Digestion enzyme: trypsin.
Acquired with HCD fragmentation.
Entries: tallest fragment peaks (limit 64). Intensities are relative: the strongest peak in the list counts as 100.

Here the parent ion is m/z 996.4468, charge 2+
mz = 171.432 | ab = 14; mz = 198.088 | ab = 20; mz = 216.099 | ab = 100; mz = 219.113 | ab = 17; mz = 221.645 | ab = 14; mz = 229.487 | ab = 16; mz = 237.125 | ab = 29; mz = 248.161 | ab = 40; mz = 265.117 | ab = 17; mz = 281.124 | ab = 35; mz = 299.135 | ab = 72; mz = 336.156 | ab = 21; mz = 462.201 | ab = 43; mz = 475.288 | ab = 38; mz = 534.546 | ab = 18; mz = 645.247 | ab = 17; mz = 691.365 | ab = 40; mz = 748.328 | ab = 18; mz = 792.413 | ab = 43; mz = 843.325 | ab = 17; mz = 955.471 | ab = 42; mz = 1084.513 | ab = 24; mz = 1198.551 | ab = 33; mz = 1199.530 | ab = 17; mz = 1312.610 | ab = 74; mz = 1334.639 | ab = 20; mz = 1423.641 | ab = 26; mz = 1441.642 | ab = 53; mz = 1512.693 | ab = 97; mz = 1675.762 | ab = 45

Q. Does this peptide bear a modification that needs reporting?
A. No modifications to list.

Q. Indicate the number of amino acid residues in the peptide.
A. Number of residues: 17.

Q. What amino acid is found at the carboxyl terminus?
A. The residue is lysine (K).

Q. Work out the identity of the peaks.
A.
* 248.161 = y2 +TK
* 475.288 = y4 +NI
* 691.365 = y6 +SE
* 792.413 = y7 +T
* 955.471 = y8 +Y
* 1084.513 = y9 +E
* 1198.551 = y10 +N
* 1312.610 = y11 +N
* 1441.642 = y12 +E
* 1512.693 = y13 +A
* 1675.762 = y14 +Y
* 216.099 = b2 +NT
* 1423.641 = y12-H2O
* 748.328 = y13-NH3²⁺
* 198.088 = b2-H2O
* 299.135 = b3-H2O
* 462.201 = b4-H2O
* 237.125 = int TY-CO
* 265.117 = int TY
* 336.156 = int TYA

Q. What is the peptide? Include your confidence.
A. NTTYAENNEYTSENITK (prob. 99%)

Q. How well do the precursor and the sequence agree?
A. The theoretical m/z is 996.4451, which gives an error of +1.7 ppm.

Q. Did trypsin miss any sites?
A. No.